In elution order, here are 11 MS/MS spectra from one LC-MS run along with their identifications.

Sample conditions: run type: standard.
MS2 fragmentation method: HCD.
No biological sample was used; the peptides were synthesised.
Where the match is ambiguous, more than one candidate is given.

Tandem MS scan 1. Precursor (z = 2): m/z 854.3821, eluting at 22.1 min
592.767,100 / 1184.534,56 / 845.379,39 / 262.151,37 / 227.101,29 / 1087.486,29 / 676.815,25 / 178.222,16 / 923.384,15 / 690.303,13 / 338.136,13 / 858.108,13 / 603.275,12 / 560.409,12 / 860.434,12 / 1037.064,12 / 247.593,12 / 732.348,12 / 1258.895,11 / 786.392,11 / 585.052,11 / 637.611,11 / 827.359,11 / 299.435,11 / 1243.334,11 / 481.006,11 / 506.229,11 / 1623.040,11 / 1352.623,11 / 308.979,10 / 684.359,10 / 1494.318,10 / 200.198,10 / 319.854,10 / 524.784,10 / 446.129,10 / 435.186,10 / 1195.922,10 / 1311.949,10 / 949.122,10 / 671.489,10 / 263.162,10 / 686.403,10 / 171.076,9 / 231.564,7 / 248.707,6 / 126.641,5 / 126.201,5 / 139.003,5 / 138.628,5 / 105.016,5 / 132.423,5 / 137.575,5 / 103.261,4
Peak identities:
227.101 b2
262.151 y2
338.136 b3-H2O
435.186 b4-H2O
506.229 y4
592.767 y10^2
603.275 y5
676.815 y12^2
690.303 y6
827.359 y7
845.379 parent-H2O^2
1087.486 y9
1184.534 y10
1352.623 y12
Potential peptides:
  EPEPAPPYHSPEDSR (99%)
Matched intensity: 51% | Bond coverage: 9 of 14 | Measured neutral mass: 1706.750 Da | Residues the ladder does not order: E1-P2, P4-A5, P7-Y8, E12-D13, S14-R15

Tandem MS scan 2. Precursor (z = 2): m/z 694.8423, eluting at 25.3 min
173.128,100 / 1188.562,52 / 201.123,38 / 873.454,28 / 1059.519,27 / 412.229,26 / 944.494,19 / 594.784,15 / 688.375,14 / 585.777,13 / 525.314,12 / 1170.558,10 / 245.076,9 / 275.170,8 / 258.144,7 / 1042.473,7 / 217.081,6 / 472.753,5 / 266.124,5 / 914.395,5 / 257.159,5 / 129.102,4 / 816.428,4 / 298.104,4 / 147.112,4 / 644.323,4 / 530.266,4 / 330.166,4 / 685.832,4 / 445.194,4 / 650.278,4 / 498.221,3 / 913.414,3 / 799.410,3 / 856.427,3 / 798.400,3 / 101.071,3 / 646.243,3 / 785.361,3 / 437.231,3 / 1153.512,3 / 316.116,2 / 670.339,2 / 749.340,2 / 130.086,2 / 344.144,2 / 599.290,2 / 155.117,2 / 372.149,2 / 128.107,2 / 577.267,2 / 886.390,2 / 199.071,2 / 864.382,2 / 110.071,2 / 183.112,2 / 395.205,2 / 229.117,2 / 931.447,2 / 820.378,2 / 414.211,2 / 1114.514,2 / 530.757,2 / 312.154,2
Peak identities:
101.071 immonium Q
110.071 immonium H
129.102 y1-H2O
130.086 y1-NH3
147.112 y1
173.128 a2
183.112 b2-H2O
201.123 b2
217.081 int(ED-CO)
229.117 int(VE)
245.076 int(ED)
257.159 y2-H2O
258.144 y2-NH3
266.124 int(HQ)
275.170 y2
312.154 b3-H2O
330.166 b3
344.144 int(VED)
372.149 int(DAGQ)
395.205 y3-NH3
412.229 y3
414.211 int(YLH)
437.231 y7^2
445.194 b4
472.753 y8^2
498.221 b5-H2O
525.314 y4
530.266 y9^2
585.777 y10-H2O^2
594.784 y10^2
644.323 y11^2
685.832 parent-H2O^2
688.375 y5
799.410 y6-NH3
816.428 y6
856.427 y7-NH3
873.454 y7
944.494 y8
1059.519 y9
1114.514 b10
1170.558 y10-H2O
1188.562 y10
Potential peptides:
  TVEDAGQYLHQK (99%)
Matched intensity: 88% | Bond coverage: 11 of 11 | Measured neutral mass: 1387.670 Da | Residues the ladder does not order: none

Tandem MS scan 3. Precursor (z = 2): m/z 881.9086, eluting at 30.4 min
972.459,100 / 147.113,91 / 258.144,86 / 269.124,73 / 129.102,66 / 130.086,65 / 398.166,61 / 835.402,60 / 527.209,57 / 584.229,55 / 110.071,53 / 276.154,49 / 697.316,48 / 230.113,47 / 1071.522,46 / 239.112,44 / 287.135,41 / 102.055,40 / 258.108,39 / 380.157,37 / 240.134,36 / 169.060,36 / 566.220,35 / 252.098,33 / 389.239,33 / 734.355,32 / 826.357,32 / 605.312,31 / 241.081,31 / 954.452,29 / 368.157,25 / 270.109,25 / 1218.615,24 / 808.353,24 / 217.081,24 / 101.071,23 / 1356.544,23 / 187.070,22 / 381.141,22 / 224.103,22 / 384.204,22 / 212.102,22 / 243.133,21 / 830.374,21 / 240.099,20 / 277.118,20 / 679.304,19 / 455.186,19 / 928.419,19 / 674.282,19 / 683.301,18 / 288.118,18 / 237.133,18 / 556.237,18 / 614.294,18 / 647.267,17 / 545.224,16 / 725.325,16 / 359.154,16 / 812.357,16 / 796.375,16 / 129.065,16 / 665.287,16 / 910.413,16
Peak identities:
101.071 immonium Q
102.055 a1
110.071 immonium H
129.102 y1-H2O
130.086 y1-NH3
147.113 y1
169.060 b2-H2O
187.070 b2
212.102 int(TQ-H2O)
217.081 int(ES)
230.113 int(TQ)
237.133 int(VH)
239.112 int(HT)
240.099 int(QE-H2O)
243.133 int(EL)
258.108 int(QE)
258.144 y2-H2O
269.124 int(GTQ-H2O)
270.109 b3-H2O
276.154 y2
277.118 int(EF)
287.135 int(GTQ)
288.118 b3
359.154 int(TQE)
368.157 int(HTE)
384.204 int(FVH)
389.239 y3
398.166 b4-H2O
455.186 int(HTES)
527.209 b5-H2O
545.224 b5
605.312 y5
674.282 b6-H2O
734.355 y6
835.402 y7
910.413 b8-H2O
928.419 b8
954.452 y8-H2O
972.459 y8
1071.522 y9
Potential peptides:
  EGTQEFVHTESELEK (99%)
Matched intensity: 72% | Bond coverage: 11 of 14 | Measured neutral mass: 1761.803 Da | Residues the ladder does not order: E1-G2, Q4-E5, S11-E12

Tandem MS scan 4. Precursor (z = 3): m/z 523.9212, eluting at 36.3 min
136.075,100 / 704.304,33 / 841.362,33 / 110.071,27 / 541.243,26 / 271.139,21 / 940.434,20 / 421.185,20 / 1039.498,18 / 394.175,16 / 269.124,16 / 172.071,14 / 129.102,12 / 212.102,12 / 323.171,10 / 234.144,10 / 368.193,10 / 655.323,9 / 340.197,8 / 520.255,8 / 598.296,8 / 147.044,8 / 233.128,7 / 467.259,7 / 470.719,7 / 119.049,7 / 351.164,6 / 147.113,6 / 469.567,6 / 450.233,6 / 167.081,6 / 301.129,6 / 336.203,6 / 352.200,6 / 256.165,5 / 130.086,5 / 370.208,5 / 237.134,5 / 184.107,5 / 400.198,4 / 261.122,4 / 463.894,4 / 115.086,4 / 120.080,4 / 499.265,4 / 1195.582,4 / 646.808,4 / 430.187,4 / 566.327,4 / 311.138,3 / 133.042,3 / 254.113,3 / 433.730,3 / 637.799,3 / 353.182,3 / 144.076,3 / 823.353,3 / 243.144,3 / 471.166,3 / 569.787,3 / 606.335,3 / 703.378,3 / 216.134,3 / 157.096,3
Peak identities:
110.071 immonium H
120.080 immonium F
129.102 y1-H2O
130.086 y1-NH3
133.042 immonium C(cam)
136.075 immonium Y
144.076 int(NG-CO)
147.113 y1
157.096 int(GV)
172.071 int(NG)
184.107 int(PN-CO)
212.102 int(PN)
216.134 y2-H2O
233.128 a2
234.144 y2
237.134 int(VH)
256.165 int(GVV)
261.122 b2
269.124 int(PNG)
271.139 int(NGV)
301.129 int(HY)
311.138 int(YF)
336.203 int(VVH)
368.193 int(PNGV)
370.208 int(NGVV)
394.175 y3
400.198 int(VHY)
421.185 y6^2
433.730 b8^2
467.259 int(PNGVV)
469.567 y12^3
470.719 y7^2
471.166 int(YFC(+57.02))
499.265 int(VVHY)
520.255 y8^2
541.243 y4
566.327 int(PNGVVV)
569.787 y9^2
598.296 y10^2
646.808 y11-NH3^2
655.323 y11^2
704.304 y5
823.353 y6-H2O
841.362 y6
940.434 y7
1039.498 y8
1195.582 y10
Potential peptides:
  YPNGVVVHYFC(+57.02)SK (99%)
Matched intensity: 86% | Bond coverage: 12 of 12 | Measured neutral mass: 1568.742 Da | Residues the ladder does not order: none

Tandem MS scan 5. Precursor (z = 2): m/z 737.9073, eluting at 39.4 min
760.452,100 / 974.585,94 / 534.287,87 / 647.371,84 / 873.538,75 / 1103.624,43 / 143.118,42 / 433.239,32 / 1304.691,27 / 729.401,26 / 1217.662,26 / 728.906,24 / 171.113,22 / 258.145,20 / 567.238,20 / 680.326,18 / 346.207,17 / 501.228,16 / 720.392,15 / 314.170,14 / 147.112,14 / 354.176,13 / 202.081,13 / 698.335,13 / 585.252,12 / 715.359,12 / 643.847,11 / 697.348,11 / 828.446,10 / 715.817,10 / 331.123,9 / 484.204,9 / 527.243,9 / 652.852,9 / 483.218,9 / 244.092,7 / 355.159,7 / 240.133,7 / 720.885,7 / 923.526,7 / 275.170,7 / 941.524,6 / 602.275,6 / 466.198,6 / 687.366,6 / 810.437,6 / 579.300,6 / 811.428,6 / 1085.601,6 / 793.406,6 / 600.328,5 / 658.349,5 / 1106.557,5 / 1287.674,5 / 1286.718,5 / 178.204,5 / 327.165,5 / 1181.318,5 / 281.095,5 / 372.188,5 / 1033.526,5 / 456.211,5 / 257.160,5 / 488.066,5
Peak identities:
143.118 a2
147.112 y1
171.113 b2
202.081 int(SN)
240.133 b3-H2O
244.092 int(NE)
257.160 y2-H2O
258.145 b3
275.170 y2
331.123 int(SNE)
346.207 y3
354.176 b4-H2O
355.159 b4-NH3
372.188 b4
433.239 y4
483.218 b5-H2O
484.204 b5-NH3
501.228 b5
534.287 y5
585.252 b6-NH3
600.328 y11-H2O^2
602.275 b6
643.847 y12-H2O^2
647.371 y6
652.852 y12^2
687.366 a7
697.348 b7-H2O
698.335 b7-NH3
715.359 b7
728.906 parent-H2O^2
729.401 parent-NH3^2
760.452 y7
810.437 b8-H2O
828.446 b8
873.538 y8
923.526 b9-H2O
941.524 b9
974.585 y9
1103.624 y10
1217.662 y11
1287.674 y12-NH3
1304.691 y12
Potential peptides:
  GLSNETLLITSAQK (99%)
Matched intensity: 85% | Bond coverage: 12 of 13 | Measured neutral mass: 1473.800 Da | Residues the ladder does not order: G1-L2

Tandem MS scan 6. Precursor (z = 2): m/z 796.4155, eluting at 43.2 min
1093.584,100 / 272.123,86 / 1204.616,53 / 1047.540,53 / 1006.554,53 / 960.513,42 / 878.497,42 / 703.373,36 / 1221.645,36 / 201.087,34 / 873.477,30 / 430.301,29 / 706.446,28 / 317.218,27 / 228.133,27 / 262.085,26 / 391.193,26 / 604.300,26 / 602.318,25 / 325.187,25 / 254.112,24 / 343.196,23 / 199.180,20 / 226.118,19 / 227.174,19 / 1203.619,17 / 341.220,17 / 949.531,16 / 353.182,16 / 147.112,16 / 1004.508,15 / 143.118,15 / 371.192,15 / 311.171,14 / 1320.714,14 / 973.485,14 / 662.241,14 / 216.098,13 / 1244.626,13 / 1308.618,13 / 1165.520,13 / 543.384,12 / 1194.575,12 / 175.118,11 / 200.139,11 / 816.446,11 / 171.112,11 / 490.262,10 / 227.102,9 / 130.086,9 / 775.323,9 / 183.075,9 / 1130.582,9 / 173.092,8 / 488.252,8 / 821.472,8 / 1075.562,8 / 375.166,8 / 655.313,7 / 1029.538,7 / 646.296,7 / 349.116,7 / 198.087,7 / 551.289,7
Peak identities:
130.086 y1-NH3
143.118 int(AV-CO)
147.112 y1
171.112 int(AV)
173.092 a2
183.075 b2-H2O
198.087 int(QS-H2O)
199.180 int(LL-CO)
200.139 int(VQ-CO)
201.087 b2
216.098 int(QS)
227.174 int(LL)
228.133 int(VQ)
254.112 b3-H2O
272.123 b3
317.218 y3
343.196 a4
353.182 b4-H2O
371.192 b4
430.301 y4
543.384 y5
602.318 y12-H2O^2
706.446 y6
821.472 y7
878.497 y8
949.531 y9
1006.554 y10
1093.584 y11
1204.616 y12-NH3
1221.645 y12
1320.714 y13
Potential peptides:
  EAAVQSGAGDYLLGIK (99%)
Matched intensity: 60% | Bond coverage: 13 of 15 | Measured neutral mass: 1590.816 Da | Residues the ladder does not order: E1-A2, G14-I15

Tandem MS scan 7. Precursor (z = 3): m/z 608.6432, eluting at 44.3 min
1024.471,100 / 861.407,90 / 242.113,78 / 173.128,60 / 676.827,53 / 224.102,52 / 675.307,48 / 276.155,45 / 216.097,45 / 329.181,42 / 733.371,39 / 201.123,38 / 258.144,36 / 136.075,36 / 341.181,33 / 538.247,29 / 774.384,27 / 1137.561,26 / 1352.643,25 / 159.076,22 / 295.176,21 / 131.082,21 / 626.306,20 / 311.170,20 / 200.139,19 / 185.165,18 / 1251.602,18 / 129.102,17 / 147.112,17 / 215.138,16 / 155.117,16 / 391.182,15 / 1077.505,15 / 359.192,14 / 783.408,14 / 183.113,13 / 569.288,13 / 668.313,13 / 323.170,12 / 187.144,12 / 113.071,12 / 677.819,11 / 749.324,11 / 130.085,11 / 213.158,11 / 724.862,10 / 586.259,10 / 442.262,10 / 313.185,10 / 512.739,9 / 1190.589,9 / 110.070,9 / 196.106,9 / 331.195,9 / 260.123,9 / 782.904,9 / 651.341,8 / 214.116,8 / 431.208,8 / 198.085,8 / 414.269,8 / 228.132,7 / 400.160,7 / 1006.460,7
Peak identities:
110.070 immonium H
129.102 y1-H2O
130.085 y1-NH3
131.082 a2
136.075 immonium Y
147.112 y1
159.076 b2
173.128 int(TV-CO)
183.113 int(TV-H2O)
185.165 int(VI-CO)
187.144 int(IT-CO)
198.085 int(TN-H2O)
200.139 int(NL-CO)
201.123 int(TV)
213.158 int(VI)
215.138 int(IT)
216.097 int(TN)
228.132 int(NL)
242.113 b3-H2O
258.144 y2-H2O
260.123 b3
276.155 y2
311.170 int(ITN-H2O)
329.181 int(ITN)
331.195 a4
341.181 b4-H2O
359.192 b4
391.182 y3
400.160 int(HFD)
431.208 y7^2
442.262 int(ITNL)
512.739 y8^2
538.247 y4
569.288 y9^2
626.306 y10^2
668.313 y11-NH3^2
675.307 y5
676.827 y11^2
724.862 y12-NH3^2
733.371 y12^2
774.384 y6
782.904 y13^2
783.408 y13^2+i
861.407 y7
1006.460 y8-H2O
1024.471 y8
1137.561 y9
1251.602 y10
1352.643 y11
Potential peptides:
  GTTVITNLYSVHFDEK (99%)
Matched intensity: 85% | Bond coverage: 14 of 15 | Measured neutral mass: 1822.908 Da | Residues the ladder does not order: G1-T2

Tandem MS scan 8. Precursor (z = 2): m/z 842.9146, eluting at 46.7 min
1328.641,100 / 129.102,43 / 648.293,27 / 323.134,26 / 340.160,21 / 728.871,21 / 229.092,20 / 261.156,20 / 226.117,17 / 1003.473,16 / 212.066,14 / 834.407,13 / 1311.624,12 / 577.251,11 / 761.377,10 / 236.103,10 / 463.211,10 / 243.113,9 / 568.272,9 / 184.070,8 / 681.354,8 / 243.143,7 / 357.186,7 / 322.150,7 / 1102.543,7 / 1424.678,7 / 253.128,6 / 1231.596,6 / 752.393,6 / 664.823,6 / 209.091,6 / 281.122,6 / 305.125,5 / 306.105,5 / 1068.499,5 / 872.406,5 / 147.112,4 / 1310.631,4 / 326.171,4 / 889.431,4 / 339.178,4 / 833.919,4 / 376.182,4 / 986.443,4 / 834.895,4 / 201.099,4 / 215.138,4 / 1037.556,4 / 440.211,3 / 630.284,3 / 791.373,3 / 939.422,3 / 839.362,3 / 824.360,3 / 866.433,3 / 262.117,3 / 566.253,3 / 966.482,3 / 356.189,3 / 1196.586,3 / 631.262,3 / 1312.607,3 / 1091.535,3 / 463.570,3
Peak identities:
129.102 y1-H2O
147.112 y1
201.099 a2
212.066 b2-NH3
229.092 b2
243.143 y2-H2O
261.156 y2
326.171 int(PEV)
339.178 b3-H2O
340.160 b3-NH3
356.189 int(NQI)
357.186 b3
376.182 y3
440.211 int(PEVN)
463.211 y4
566.253 b5-NH3
568.272 int(PEVNQ)
577.251 y5
630.284 y6-H2O
631.262 y6-NH3
648.293 y6
664.823 y12^2
681.354 int(PEVNQI)
728.871 y13^2
761.377 y7
833.919 parent-H2O^2
834.407 parent-NH3^2
872.406 y8-NH3
889.431 y8
986.443 y9-NH3
1003.473 y9
1091.535 b10-NH3
1102.543 y10
1231.596 y11
1310.631 y12-H2O
1311.624 y12-NH3
1328.641 y12
1424.678 b13
Potential peptides:
  NNKPEVNQIANSDNK (99%)
Matched intensity: 74% | Bond coverage: 13 of 14 | Measured neutral mass: 1683.815 Da | Residues the ladder does not order: none

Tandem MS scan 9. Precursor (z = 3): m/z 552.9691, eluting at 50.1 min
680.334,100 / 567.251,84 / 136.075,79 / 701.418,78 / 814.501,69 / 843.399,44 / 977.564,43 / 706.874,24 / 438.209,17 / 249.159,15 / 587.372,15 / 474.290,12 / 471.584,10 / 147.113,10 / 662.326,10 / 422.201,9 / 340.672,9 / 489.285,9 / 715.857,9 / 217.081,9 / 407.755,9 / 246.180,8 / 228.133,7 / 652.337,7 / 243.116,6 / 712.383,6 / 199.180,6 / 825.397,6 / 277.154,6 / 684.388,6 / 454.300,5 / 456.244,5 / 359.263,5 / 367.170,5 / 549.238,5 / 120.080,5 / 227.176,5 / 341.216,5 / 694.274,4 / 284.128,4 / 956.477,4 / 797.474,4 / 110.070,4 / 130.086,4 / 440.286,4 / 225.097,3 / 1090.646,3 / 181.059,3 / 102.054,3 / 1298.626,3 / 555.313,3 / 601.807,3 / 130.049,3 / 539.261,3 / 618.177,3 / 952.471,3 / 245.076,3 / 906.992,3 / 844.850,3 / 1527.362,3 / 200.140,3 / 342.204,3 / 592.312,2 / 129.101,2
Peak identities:
102.054 immonium E
110.070 immonium H
129.101 y1-H2O
130.086 y1-NH3
136.075 immonium Y
147.113 y1
200.140 int(LN-CO)
225.097 b2
228.133 int(LN)
246.180 y2
249.159 int(LY-CO)
277.154 int(LY)
284.128 b6^2
340.672 b7^2
341.216 int(LNL)
342.204 y6-H2O^2
359.263 y3
367.170 b4
407.755 y7^2
422.201 b8^2
438.209 b5
456.244 int(LNLD)
474.290 y4
489.285 y8^2
549.238 b6-H2O
567.251 b6
587.372 y5
592.312 b11^2
652.337 a7
662.326 b7-H2O
680.334 b7
684.388 y6-NH3
701.418 y6
797.474 y7-NH3
814.501 y7
825.397 b8-H2O
843.399 b8
956.477 b9
977.564 y8
1090.646 y9
1298.626 b12
Potential peptides:
  HSAAAELYLNLDLVK (99%)
Matched intensity: 85% | Bond coverage: 12 of 14 | Measured neutral mass: 1655.885 Da | Residues the ladder does not order: H1-S2

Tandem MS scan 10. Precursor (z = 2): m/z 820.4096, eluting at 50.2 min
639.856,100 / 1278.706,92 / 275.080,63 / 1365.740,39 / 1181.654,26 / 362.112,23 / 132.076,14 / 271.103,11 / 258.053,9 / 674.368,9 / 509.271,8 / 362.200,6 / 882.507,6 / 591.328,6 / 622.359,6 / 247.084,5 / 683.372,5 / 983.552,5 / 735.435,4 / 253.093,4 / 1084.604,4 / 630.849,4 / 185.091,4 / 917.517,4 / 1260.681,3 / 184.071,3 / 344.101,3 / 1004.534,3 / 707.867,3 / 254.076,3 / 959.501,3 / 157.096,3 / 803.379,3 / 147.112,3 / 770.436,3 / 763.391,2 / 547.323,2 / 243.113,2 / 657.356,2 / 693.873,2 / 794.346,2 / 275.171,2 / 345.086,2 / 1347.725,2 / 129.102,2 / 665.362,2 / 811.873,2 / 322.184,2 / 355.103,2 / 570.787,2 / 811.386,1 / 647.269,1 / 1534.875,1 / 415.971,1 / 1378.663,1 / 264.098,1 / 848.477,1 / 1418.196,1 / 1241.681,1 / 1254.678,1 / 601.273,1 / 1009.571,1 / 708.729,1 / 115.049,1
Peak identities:
129.102 y1-H2O
147.112 y1
157.096 int(SP-CO)
185.091 int(SP)
247.084 a2
258.053 b2-NH3
275.080 b2
275.171 y2
344.101 b3-H2O
345.086 b3-NH3
362.112 b3
362.200 y3
509.271 y4
591.328 y10^2
622.359 y5
630.849 y11-H2O^2
639.856 y11^2
657.356 int(PPTTFL)
674.368 y12-H2O^2
683.372 y12^2
735.435 y6
763.391 y13^2
882.507 y7
983.552 y8
1084.604 y9
1181.654 y10
1260.681 y11-H2O
1278.706 y11
1347.725 y12-H2O
1365.740 y12
Potential peptides:
  NC(+57.02)SPPTTFLLFSQK (99%)
Matched intensity: 84% | Bond coverage: 13 of 13 | Measured neutral mass: 1638.805 Da | Residues the ladder does not order: none

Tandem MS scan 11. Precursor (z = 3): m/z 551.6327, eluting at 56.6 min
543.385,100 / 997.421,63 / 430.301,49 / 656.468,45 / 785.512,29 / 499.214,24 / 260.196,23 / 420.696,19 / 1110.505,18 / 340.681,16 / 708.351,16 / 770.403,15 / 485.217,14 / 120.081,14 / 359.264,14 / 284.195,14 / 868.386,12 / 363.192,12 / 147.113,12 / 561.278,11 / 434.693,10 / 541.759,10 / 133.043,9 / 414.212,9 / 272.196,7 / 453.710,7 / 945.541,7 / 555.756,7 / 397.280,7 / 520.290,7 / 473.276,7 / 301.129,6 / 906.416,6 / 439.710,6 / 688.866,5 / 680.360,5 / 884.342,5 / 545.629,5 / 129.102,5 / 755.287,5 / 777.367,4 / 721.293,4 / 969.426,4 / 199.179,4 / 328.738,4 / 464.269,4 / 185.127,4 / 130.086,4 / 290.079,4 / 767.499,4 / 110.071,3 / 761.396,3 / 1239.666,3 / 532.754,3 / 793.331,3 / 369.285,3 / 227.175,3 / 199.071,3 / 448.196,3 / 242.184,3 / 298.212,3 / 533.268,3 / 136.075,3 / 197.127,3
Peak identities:
110.071 immonium H
120.081 immonium F
129.102 y1-H2O
130.086 y1-NH3
133.043 immonium C(cam)
136.075 immonium Y
147.113 y1
185.127 int(LA)
199.179 int(IL-CO)
227.175 int(IL)
242.184 y2-H2O
260.196 y2
272.196 y5^2
284.195 int(LAV)
290.079 int(C(+57.02)E)
298.212 int(ILA)
301.129 int(YH)
328.738 y6^2
359.264 y3
397.280 int(ILAV)
414.212 b3
430.301 y4
434.693 b6^2
448.196 int(YHF)
464.269 y8-H2O^2
473.276 y8^2
499.214 b7^2
543.385 y5
545.629 parent-H2O^3
555.756 b8^2
561.278 b4
656.468 y6
680.360 y11-NH3^2
688.866 y11^2
708.351 b5
761.396 y12-H2O^2
767.499 y7-H2O
770.403 y12^2
785.512 y7
868.386 b6
945.541 y8
969.426 a7
997.421 b7
1110.505 b8
1239.666 y10
Potential peptides:
  IYHFFC(+57.02)EILAVLK (99%)
Matched intensity: 82% | Bond coverage: 12 of 12 | Measured neutral mass: 1651.876 Da | Residues the ladder does not order: none